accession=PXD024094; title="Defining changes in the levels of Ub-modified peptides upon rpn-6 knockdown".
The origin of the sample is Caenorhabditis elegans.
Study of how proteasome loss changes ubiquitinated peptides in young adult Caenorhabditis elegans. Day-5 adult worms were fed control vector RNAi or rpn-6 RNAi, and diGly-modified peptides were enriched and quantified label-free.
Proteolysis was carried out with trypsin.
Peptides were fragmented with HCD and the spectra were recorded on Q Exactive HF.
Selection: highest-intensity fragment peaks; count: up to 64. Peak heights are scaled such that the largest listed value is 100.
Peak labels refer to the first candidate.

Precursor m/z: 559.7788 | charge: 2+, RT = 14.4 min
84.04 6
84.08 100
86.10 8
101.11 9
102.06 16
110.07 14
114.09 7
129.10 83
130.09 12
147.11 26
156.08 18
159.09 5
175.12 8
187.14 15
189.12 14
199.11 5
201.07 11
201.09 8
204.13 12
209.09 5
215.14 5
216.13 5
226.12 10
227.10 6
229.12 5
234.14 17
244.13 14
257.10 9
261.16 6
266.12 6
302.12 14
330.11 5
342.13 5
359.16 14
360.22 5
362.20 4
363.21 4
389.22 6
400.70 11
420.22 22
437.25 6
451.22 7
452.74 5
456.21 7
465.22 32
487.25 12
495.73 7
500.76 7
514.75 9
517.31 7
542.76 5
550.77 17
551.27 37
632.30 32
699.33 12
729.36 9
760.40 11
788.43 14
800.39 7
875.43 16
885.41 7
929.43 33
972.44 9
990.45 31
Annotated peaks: 147.11 [y1]; 234.14 [y2]; 420.22 [y3]; 632.30 [y5]; 760.40 [y6]; 875.43 [y7]; 990.45 [y8]; 495.73 [y8++]; 244.13 [b2]; 359.16 [b3]; 487.25 [b4]; 699.33 [b6]; 885.41 [b7]; 972.44 [b8]; 129.10 [y1-H2O]; 130.09 [y1-NH3]; 226.12 [b2-H2O]; 227.10 [b2-NH3]; 342.13 [b3-NH3]; 101.11 [a1]; 216.13 [a2]; 550.77 [parent-H2O++]; 551.27 [parent-NH3++]; 456.21 [int. DDKP]; 84.08 [imm(K-NH3)]; 159.09 [imm(W)]
Top candidate: KDDKPDWSK
Conf.: 0.99
Modified residues: none
Calculated monoisotopic mass: 1117.5404 Da
Protein: Troponin I 2 (unc-27, Q9GYF1)
Position in protein: 191-199
Species: Caenorhabditis elegans
Neutral mass: 1117.543 Da